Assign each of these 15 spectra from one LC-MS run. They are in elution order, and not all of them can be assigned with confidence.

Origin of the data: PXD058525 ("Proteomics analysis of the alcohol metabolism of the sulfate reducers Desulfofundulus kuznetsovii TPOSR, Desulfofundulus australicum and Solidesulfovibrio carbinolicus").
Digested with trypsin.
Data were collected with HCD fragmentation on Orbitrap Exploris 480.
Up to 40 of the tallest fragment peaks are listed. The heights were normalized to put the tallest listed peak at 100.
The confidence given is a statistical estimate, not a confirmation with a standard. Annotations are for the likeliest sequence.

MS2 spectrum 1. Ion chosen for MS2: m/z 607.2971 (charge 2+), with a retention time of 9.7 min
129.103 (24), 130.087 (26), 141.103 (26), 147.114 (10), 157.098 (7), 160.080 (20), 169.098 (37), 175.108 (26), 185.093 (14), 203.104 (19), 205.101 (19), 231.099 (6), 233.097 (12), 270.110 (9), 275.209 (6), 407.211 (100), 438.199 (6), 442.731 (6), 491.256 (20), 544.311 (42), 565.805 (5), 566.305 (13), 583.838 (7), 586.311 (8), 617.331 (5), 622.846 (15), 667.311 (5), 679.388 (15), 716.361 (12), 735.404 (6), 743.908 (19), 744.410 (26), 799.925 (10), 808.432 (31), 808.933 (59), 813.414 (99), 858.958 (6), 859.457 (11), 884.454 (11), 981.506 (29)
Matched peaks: y1 +K 147.114, y5 544.311, y7 +GD 716.361, y8 +P 813.414, y8²⁺ 407.211, y9 +A 884.454, y9²⁺ 442.731, y10 +P 981.506, y10²⁺ 491.256, b2 +MT 233.097, y1-H2O 129.103, y1-NH3 130.087, a2 205.101, int(PA-CO) 141.103, int(PA) 169.098, int(PGD) 270.110, int(PAPGD) 438.199
ID: MTPAPGDPTQAK
Chance of being right: 90%
Other possibilities: none

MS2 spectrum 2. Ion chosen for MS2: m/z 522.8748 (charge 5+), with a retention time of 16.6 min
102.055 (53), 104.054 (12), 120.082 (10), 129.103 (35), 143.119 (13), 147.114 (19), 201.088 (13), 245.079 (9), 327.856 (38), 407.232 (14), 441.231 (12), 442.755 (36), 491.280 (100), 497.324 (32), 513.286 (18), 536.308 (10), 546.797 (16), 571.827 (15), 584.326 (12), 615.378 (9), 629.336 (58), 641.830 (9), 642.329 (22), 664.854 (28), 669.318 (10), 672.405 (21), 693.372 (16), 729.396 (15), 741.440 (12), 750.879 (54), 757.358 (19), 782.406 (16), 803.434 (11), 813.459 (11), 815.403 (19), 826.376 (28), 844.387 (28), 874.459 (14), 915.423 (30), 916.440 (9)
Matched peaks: y1 +K 147.114, y8 813.459, y8²⁺ 407.232, y9²⁺ +A 442.755, y10²⁺ +P 491.280, y10³⁺ 327.856, y13²⁺ +GDE 641.830, b9²⁺ 536.308, b10²⁺ +A 571.827, b11²⁺ +D 629.336, b12²⁺ +A 664.854, b13²⁺ +G 693.372, b14²⁺ +D 750.879, b15²⁺ +E 815.403, y1-H2O 129.103, y11-H2O²⁺ 546.797, y17-NH3²⁺ 826.376, int(EA) 201.088, int(DE) 245.079, int(NLRI) 497.324, imm E 102.055
ID: KGPYNLRIEADAGDEPAAERPAAAK
Chance of being right: 90%
Other possibilities: none
Probably mixed in: FGHVPMILGPDKKK, charge 3, m/z 522.97; its peaks: b4 441.231, b6 669.318, y6 672.405, b7 782.406

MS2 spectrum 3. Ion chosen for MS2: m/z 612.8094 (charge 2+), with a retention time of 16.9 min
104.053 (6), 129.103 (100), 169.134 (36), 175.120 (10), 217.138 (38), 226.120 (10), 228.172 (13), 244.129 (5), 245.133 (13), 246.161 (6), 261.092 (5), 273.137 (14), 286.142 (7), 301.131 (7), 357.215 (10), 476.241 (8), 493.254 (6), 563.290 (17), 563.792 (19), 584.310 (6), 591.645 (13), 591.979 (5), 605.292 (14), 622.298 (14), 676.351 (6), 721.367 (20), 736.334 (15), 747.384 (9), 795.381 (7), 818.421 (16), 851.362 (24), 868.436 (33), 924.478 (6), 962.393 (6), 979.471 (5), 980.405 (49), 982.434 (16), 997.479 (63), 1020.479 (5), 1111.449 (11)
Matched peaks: y1 +R 175.120, y6 676.351, y7 +A 747.384, y8 +A 818.421, b2 +DK 244.129, b2-H2O 226.120, imm M 104.053
ID: DKYAAMAAEVR
Chance of being right: 90%
Other possibilities: none
Probably mixed in: VKEFVENGFR, charge 2, m/z 612.83; its peaks: b2 228.172, b3 357.215, y4 493.254, y5 622.298, y6 721.367, y7 868.436, y8 997.479

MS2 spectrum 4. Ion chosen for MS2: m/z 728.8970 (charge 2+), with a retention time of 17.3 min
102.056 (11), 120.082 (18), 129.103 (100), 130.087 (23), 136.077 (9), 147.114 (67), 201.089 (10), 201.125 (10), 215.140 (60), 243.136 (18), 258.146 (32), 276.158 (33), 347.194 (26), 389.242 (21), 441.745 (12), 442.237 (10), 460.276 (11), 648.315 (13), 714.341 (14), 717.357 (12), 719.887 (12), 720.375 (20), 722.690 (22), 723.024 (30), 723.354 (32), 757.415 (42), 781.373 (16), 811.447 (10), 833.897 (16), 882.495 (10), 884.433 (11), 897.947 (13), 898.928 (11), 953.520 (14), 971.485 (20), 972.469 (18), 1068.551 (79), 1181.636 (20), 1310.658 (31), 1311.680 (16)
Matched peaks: y1 +K 147.114, y2 +E 276.158, y3 +L 389.242, b8 811.447, b9²⁺ +A 441.745, b10 +A 953.520, b11 +D 1068.551, b12 +L 1181.636, y1-H2O 129.103, y1-NH3 130.087, y2-H2O 258.146, p-H2O²⁺ 719.887, p-NH3²⁺ 720.375, int(LE-CO) 215.140, int(LE) 243.136, imm E 102.056
ID: REGVLAANAADLEK
Chance of being right: 99%
Other possibilities: none

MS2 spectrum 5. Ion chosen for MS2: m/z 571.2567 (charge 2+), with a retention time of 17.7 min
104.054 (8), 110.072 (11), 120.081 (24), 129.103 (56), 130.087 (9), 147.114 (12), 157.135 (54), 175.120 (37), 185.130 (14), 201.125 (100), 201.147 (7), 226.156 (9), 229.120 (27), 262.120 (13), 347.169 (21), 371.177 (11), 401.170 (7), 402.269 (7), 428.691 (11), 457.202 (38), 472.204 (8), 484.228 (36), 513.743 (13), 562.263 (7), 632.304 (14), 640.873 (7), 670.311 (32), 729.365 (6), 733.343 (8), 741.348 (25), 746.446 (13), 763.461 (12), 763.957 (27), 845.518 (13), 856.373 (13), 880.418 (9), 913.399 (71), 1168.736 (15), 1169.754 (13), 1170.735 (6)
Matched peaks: y1 +R 175.120, y3 +GD 347.169, y4 +H 484.228, y5 +W 670.311, y6 +A 741.348, y6²⁺ 371.177, y7 +D 856.373, y7²⁺ 428.691, y8 +G 913.399, y8²⁺ 457.202, y9²⁺ +L 513.743, b2 +DL 229.120, b4 +GD 401.170, b5 +A 472.204, a2 201.125, imm H 110.072
ID: DLGDAWHGDR
Chance of being right: 99%
Other possibilities: none

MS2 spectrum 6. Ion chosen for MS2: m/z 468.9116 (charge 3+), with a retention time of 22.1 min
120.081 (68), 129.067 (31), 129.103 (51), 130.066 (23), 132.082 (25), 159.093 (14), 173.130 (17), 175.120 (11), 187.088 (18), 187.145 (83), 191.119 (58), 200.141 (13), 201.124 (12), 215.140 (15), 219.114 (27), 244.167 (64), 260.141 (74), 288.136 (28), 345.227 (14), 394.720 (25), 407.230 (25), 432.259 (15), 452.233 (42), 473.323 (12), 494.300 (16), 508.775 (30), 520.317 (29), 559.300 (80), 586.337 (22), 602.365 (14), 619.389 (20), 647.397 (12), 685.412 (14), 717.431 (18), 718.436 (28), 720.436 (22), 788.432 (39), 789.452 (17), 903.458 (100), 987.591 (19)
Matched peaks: y1 +R 175.120, y3 +GL 345.227, y4 +K 473.323, y5 +E 602.365, y7 +GE 788.432, y7²⁺ 394.720, y8 +D 903.458, y8²⁺ 452.233, y9²⁺ +I 508.775, y10²⁺ +T 559.300, b2 +TW 288.136, a2 260.141, imm W 159.093
ID: TWTIDGEEKGLR
Chance of being right: 99%
Other possibilities: none
Probably mixed in: AFAKPAVTVIYPK, charge 3, m/z 468.95; its peaks: b2 219.114, y2 244.167, y3 407.230, y4 520.317, b6 586.337, y5 619.389, b7 685.412, y6 720.436, y9 987.591

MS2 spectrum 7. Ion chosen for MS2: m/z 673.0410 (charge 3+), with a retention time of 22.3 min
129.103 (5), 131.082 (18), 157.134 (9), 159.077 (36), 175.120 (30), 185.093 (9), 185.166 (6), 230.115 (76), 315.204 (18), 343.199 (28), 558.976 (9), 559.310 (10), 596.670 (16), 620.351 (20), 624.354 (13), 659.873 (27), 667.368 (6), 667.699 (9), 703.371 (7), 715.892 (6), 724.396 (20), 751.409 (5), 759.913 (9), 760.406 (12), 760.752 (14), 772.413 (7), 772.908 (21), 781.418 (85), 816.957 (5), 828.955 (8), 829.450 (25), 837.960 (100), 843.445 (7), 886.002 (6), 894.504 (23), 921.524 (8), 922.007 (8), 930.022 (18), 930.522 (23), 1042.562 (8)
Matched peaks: y1 +R 175.120, y10²⁺ 624.354, y11²⁺ +A 659.873, y12²⁺ +E 724.396, y13²⁺ +N 781.418, y14²⁺ +I 837.960, y15²⁺ +I 894.504, y15³⁺ 596.670, y16²⁺ +A 930.022, y16³⁺ 620.351, b2 +SA 159.077, b3 +A 230.115, b4 +I 343.199, b17²⁺ 922.007, y13-H2O²⁺ 772.413, y13-NH3²⁺ 772.908, y14-H2O²⁺ 828.955, y14-NH3²⁺ 829.450, a2 131.082, a4 315.204, p-NH3³⁺ 667.368, p-NH3³⁺ 13C 667.699, y16²⁺ 13C 930.522
ID: SAAIINEAGAYREQVIRR
Chance of being right: 90%
Other possibilities: none

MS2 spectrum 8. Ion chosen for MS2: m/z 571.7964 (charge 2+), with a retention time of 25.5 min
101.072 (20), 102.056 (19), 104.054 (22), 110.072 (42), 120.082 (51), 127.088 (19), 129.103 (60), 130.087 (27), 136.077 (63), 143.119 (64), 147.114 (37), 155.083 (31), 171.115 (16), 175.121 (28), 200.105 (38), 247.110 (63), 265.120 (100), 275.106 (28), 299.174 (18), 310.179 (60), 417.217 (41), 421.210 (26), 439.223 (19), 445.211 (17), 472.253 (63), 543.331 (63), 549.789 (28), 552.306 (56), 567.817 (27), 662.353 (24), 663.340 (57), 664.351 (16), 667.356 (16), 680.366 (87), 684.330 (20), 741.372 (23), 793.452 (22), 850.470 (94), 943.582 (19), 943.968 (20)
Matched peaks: y1 +K 147.114, y2 +Y 310.179, y3 +E 439.223, y4 +L 552.306, y5 +Q 680.366, y6 +I 793.452, y7 +G 850.470, y1-H2O 129.103, y1-NH3 130.087, y3-H2O 421.210, y5-H2O 662.353, y5-NH3 663.340, b2-H2O 275.106, b4-H2O 445.211, a1 102.056, a2 265.120, int(GI-CO) 143.119, int(GI) 171.115, int(GIQ) 299.174, imm Q 101.072, imm Y 136.077
ID: EYGIQLEYK
Chance of being right: 99%
Other possibilities: none

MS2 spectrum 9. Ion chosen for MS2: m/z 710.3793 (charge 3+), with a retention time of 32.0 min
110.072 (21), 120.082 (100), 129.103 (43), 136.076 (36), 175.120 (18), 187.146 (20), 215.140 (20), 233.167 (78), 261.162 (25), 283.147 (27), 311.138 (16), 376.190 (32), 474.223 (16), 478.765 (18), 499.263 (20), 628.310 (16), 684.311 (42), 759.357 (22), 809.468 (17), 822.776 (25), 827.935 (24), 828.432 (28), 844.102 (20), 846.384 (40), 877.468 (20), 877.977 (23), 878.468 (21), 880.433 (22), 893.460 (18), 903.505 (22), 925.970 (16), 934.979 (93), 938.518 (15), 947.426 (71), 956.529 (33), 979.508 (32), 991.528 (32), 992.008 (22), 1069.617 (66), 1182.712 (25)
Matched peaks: y4 499.263, y5 +E 628.310, y6 +M 759.357, y7 +S 846.384, y8 +T 947.426, y8²⁺ 474.223, y14²⁺ 827.935, y15²⁺ +V 877.468, y16²⁺ +D 934.979, y17²⁺ +L 991.528, b2 +FL 261.162, b3 +D 376.190, b8 956.529, b8²⁺ 478.765, b9 +L 1069.617, b10 +I 1182.712, b17²⁺ 992.008, y1-H2O 129.103, y16-H2O²⁺ 925.970, b8-H2O 938.518, a2 233.167, int(IT-CO) 187.146, int(IT) 215.140, imm H 110.072, imm F 120.082, y14²⁺ 13C 828.432
ID: FLDVPREVLITSMESHQK
Chance of being right: 99%
Other possibilities: none

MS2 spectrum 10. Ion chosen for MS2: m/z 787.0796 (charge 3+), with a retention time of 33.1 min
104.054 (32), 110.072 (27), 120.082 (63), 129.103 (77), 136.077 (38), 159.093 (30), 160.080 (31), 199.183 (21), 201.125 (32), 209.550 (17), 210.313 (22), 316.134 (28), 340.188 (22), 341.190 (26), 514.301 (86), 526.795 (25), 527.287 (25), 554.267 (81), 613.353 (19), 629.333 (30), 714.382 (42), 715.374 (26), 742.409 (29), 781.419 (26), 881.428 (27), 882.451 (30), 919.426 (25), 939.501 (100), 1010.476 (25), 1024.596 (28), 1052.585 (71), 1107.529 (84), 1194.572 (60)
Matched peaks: y7 881.428, y8 +E 1010.476, y9 +P 1107.529, y9²⁺ 554.267, y10 +S 1194.572, b6 714.382, b9 +PAG 939.501, b10 +L 1052.585, b10²⁺ 526.795, y1-H2O 129.103, y2-NH3 201.125, b2-NH3²⁺ 120.082, imm Y 136.077
ID: VRLTDEPAGLLSPEEYEELAK
Chance of being right: 90%
Other possibilities: none

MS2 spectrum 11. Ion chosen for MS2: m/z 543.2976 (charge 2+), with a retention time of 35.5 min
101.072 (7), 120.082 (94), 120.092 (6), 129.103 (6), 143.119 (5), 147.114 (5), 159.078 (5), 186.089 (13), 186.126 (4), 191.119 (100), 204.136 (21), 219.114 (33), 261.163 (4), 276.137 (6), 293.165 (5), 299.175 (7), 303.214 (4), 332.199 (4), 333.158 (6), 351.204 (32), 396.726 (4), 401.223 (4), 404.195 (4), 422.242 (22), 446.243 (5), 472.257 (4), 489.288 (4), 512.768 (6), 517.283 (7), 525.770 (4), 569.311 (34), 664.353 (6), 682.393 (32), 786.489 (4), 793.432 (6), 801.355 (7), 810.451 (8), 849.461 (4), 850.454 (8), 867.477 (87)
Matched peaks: y1 +K 147.114, y2 +G 204.136, y3 +F 351.204, y4 +A 422.242, y5 +F 569.311, y6 +L 682.393, y7 +Q 810.451, y8 +G 867.477, b2 +AF 219.114, b3 +G 276.137, b4 +Q 404.195, b5 +L 517.283, b6 +F 664.353, y1-H2O 129.103, y2-H2O 186.126, y7-NH3 793.432, y8-NH3 850.454, a2 191.119, a5 489.288, int(GQ) 186.089, int(LF) 261.163, int(GQL) 299.175, int(LFA) 332.199, int(FGQ) 333.158, int(FGQL) 446.243, imm Q 101.072, imm F 120.082
ID: AFGQLFAFGK
Chance of being right: 99%
Other possibilities: none

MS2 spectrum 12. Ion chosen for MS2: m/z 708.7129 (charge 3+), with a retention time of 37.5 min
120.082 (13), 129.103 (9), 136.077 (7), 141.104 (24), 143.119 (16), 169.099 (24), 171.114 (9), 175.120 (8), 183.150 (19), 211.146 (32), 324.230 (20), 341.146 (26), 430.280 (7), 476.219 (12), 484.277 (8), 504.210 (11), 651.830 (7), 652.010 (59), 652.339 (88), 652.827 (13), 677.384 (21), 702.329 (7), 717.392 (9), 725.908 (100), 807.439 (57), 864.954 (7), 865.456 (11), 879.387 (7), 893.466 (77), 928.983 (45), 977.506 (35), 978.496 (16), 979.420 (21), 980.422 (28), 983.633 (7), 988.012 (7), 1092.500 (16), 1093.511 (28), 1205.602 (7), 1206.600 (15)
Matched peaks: y1 +R 175.120, y4 +ALA 430.280, y12²⁺ 677.384, y13²⁺ +P 725.908, y14²⁺ +Y 807.439, y15²⁺ +D 864.954, y16²⁺ +G 893.466, y17²⁺ +A 928.983, y18²⁺ +P 977.506, y18³⁺ 652.010, b2 +AV 171.114, y13-NH3²⁺ 717.392, a2 143.119, int(PA-CO) 141.104, int(PA) 169.099, int(PAGD) 341.146, int(PAGDY) 504.210, imm Y 136.077, y18³⁺ 13C 652.339, y15²⁺ 13C 865.456
ID: AVPAGDYPPELAELRDALAR
Chance of being right: 90%
Other possibilities: none

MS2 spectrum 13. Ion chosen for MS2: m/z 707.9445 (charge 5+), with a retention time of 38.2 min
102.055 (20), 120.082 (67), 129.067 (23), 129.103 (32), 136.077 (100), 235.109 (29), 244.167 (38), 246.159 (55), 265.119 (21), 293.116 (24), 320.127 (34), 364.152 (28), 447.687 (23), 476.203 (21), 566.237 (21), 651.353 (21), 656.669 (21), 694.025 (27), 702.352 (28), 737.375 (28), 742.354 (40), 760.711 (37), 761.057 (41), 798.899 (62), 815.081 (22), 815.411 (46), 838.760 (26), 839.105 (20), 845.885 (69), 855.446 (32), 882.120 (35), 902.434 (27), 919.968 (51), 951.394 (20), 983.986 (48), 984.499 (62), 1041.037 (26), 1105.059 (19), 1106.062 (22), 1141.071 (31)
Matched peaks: y2 +AR 246.159, y14²⁺ 742.354, y15²⁺ +L 798.899, y16²⁺ +I 855.446, y17²⁺ +E 919.968, y18²⁺ +Q 983.986, y19³⁺ +L 694.025, y20²⁺ +E 1105.059, y21³⁺ +A 760.711, y22³⁺ +Y 815.081, y23³⁺ +A 838.760, b2 +YE 293.116, b3 +A 364.152, b5 +AM 566.237, b9 951.394, a2 265.119, int(AG) 129.067, int(AY) 235.109, imm E 102.055, imm Y 136.077, y22³⁺ 13C 815.411
ID: YEAAMEQAGAAYAELQEILASHGRGDKANEDAR
Chance of being right: 90%
Other possibilities: none

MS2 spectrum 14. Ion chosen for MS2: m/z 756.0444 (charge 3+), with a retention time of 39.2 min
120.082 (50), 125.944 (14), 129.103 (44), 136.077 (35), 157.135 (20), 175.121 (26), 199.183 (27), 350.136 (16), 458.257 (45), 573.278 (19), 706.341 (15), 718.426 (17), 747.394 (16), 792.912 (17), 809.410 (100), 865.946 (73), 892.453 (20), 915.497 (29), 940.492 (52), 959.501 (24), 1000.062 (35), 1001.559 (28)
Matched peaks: y1 +R 175.121, y7 915.497, y7²⁺ 458.257, y9²⁺ +DD 573.278, y13²⁺ 809.410, y14²⁺ +I 865.946, b3 +SDF 350.136, b7 706.341, imm F 120.082
ID: SDFSVIGTWKDDIRIDQDR
Chance of being right: 90%
Other possibilities: none

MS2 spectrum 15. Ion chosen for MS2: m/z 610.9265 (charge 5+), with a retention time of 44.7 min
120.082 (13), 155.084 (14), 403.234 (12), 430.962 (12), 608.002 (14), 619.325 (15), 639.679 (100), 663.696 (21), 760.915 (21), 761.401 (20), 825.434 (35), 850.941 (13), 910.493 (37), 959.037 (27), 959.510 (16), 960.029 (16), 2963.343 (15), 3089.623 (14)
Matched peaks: y10²⁺ 619.325, y13²⁺ +GLI 760.915, y14²⁺ +E 825.434, y16²⁺ +GI 910.493, y17³⁺ +P 639.679, b27³⁺ 959.510, int(PG) 155.084, imm F 120.082
ID: LADFGAFVEIAPGIEGLIHVSEMSHVRR
Chance of being right: 60%
Other possibilities: none